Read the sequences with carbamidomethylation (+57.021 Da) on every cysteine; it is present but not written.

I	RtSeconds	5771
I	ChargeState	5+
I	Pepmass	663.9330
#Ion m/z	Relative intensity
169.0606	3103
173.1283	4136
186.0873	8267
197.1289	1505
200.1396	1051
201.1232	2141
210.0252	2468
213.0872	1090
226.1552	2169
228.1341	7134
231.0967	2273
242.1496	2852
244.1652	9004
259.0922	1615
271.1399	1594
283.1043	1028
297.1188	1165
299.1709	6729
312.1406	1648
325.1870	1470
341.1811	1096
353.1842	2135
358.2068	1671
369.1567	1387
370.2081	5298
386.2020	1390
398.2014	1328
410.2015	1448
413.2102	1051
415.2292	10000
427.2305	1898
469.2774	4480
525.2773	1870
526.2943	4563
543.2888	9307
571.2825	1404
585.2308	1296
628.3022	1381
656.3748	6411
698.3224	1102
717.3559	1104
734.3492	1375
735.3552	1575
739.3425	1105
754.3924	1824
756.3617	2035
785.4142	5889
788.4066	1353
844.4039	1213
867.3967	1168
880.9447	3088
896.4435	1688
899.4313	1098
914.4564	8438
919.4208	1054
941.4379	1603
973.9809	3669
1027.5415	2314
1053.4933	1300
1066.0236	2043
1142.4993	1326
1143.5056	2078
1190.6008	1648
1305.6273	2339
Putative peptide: VQAAVGPMTESLGQGQGQAAKDYIEELQGNPK at M+1 - good, 85%
Modifications: none | Elemental formula: C141H228N40O50S | Share of listed intensity explained: 75% | Precursor neutral mass: 3314.629 Da (M+1 peak)
Matched peaks:
173.1283	internal SL-CO
186.0873	internal GQ
200.1396	a(2)
201.1232	internal SL
213.0872	internal TE-H2O
226.1552	y(2)-H2O
228.1341	b(2)
231.0967	internal TE
242.1496	internal LQ
244.1652	y(2)
259.0922	internal EE
271.1399	internal QAA
299.1709	b(3)
325.1870	internal AVGP
341.1811	y(3)-NH3
353.1842	b(4)-NH3
358.2068	y(3)
370.2081	b(4)
386.2020	internal SLGQ
398.2014	y(4)-NH3
415.2292	y(4)
469.2774	b(5)
526.2943	b(6)
543.2888	y(5)
656.3748	y(6)
754.3924	b(8)
785.4142	y(7)
788.4066	y(14)^2+
880.9447	y(16)^2+
896.4435	y(8)-H2O
914.4564	y(8)
1027.5415	y(9)
1053.4933	b(11)-H2O
1066.0236	y(20)^2+
1190.6008	y(10)
1305.6273	y(11)

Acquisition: organism=Salmo salar. Sample details: material: blood plasma. The proteins underwent trypsin digestion. What were the spectra measured on? Q Exactive.